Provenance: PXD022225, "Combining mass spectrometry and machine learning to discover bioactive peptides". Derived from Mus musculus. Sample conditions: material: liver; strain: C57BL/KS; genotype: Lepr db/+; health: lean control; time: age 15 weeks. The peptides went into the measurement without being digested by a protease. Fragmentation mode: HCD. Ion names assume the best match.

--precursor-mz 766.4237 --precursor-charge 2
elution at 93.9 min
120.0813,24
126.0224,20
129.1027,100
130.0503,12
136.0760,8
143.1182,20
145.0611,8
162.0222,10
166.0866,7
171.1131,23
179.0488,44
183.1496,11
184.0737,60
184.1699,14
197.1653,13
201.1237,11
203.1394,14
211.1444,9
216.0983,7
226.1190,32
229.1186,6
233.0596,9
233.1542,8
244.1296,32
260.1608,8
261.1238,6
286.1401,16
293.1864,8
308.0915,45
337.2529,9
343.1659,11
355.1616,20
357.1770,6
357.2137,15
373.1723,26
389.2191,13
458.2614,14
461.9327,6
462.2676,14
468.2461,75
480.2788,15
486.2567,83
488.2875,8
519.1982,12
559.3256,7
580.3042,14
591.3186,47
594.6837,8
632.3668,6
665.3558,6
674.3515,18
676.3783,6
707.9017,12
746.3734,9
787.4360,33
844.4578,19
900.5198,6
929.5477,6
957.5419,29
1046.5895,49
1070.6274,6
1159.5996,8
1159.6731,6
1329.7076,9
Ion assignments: y2 +LA = 203.1394 | y3 +G = 260.1608 | y10 = 1046.5895 | y11 +L = 1159.6731 | b1 +(ac)-S = 130.0503 | b3 +DK = 373.1723 | b4 +L = 486.2567 | b6 +PY = 746.3734 | b10 = 1159.5996 | b10++ = 580.3042 | b12 +IG = 1329.7076 | b12++ = 665.3558 | b3-H2O = 355.1616 | b4-H2O = 468.2461 | a4 = 458.2614 | internal VAD = 286.1401 | internal ADIG = 357.1770 | internal DKL = 357.2137 | internal PYK = 389.2191 | internal PYKV = 488.2875 | internal PYKVA = 559.3256 | internal PYKVAD = 674.3515 | Imm-Y = 136.0760
Possible sequences:
- (ac)-SDKLPYKVADIGLA	99%
Formula: C70H114N16O22
Calculated mass: 1530.8294 Da
Matched intensity: 37%
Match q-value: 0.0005
Stretches of unproven order: D2-K3, P5-Y6, K7-D10, L13-A14